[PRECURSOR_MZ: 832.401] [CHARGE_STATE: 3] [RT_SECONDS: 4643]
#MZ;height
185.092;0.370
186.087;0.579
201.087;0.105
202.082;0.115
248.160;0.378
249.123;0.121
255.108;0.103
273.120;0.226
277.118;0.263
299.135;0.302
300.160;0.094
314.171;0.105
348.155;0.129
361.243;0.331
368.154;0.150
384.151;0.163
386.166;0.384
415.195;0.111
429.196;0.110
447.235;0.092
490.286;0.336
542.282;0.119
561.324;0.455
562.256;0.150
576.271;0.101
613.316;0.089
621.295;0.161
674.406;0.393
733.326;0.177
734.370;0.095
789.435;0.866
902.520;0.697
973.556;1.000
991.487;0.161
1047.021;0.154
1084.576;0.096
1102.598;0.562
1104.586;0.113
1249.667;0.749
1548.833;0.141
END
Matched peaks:
mz,ion
248.16,y2
361.24,y3
490.29,y4
561.32,y5
674.41,y6
789.44,y7
902.52,y8
973.56,y9
1102.60,y10
1249.67,y11
1548.83,y13
991.49,y17^2+
185.09,b2
299.14,b3
386.17,b4
1047.02,y18-NH3^2+
368.15,b4-H2O
186.09,internal AN
201.09,internal EA
202.08,internal NS
249.12,internal FE-CO
255.11,internal ANS-H2O
273.12,internal ANS
277.12,internal FE
314.17,internal EAL
348.16,internal FEA
415.20,internal DGK[GG]
429.20,internal EALD
447.24,internal GK[GG]F
Best hit: [Acetyl]-AANSQGNFDGK[GG]FEALDLAELTK, probability 90%
Modifications: acetylation on the N-terminus and a diglycine remnant of ubiquitin on K11; Elemental formula: C108H167N29O39; Theoretical neutral mass: 2494.1976 Da; Matched intensity: 87%; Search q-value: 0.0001; Order taken from the database: A1-A2, G6-D9, G10-K11, T21-K22

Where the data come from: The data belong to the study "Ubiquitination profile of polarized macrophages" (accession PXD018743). Organism of origin: Mus musculus. Conditions of this sample: material: macrophages; treatment: vehicle (PBS); extract: K-ε-GG ubiquitin remnant peptide enrichment. The proteins underwent trypsin digestion. The instrument in this experiment was Q Exactive; ions were fragmented by HCD.